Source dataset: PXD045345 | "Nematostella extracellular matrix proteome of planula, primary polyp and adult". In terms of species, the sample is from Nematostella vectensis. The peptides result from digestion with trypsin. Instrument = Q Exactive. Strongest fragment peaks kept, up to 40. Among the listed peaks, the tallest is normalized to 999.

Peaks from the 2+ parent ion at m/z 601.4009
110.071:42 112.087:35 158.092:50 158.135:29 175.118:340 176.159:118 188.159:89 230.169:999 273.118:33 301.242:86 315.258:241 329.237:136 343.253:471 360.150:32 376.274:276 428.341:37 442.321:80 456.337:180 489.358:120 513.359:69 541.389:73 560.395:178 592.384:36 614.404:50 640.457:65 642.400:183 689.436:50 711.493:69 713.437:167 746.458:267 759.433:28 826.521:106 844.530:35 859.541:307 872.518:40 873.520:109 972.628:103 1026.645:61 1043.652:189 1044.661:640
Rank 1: [TMT6plex]-LLGEALK[TMT6plex] (confidence 99%)
Modified residues: a TMT 6/10/11-plex tag on the N-terminus and a TMT 6/10/11-plex tag on K7; Molecular formula: C50[13C]8H102N10[15N]2O14; Calculated monoisotopic mass: 1200.7848 Da; Matched intensity: 59%
Ions assigned:
230.169 → tag ion
315.258 → a1
343.253 → b1
376.274 → y1
428.341 → a2
456.337 → b2
489.358 → y2
513.359 → b3
560.395 → y3
614.404 → a4
642.400 → b4
689.436 → y4
713.437 → b5
746.458 → y5
826.521 → b6
859.541 → y6